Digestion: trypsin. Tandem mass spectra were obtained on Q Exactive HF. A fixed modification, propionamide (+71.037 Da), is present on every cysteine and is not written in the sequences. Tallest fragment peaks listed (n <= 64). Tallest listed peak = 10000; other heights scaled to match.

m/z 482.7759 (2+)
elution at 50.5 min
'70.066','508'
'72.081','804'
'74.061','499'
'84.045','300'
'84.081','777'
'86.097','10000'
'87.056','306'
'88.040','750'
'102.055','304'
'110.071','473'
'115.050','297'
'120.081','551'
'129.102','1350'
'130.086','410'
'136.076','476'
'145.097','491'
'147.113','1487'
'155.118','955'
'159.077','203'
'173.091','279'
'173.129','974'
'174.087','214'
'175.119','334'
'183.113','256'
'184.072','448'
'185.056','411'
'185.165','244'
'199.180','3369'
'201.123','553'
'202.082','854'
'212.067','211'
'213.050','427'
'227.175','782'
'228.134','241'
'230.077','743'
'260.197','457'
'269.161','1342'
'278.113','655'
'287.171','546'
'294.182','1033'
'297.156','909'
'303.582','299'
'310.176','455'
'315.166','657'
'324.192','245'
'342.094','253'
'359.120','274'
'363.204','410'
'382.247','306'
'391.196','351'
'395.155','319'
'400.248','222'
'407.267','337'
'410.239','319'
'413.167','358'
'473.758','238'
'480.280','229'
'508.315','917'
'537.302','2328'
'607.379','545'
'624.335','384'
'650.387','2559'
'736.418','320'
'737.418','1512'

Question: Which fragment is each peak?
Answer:
immonium K-NH3: 84.081
immonium L/I: 86.097
a2+: 87.056
b2+: 115.050
y1-H2O+: 129.102
y1-NH3+: 130.086
immonium Y: 136.076
y1+: 147.113
internal-SI-CO: 173.129
a3+: 174.087
internal-SI-H2O: 183.113
b3-H2O+: 184.072
internal-IL-CO: 199.180
internal-SI: 201.123
b3+: 202.082
internal-IL: 227.175
internal-LGG: 228.134
y2+: 260.197
internal-GGY: 278.113
a4+: 287.171
b4-H2O+: 297.156
b4+: 315.166
internal-LGGY: 391.196
b5-H2O+: 410.239
y4+: 480.280
y5+: 537.302
y6+: 650.387

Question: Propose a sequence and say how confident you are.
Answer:
1. GGSILGGYLK | secure, 98%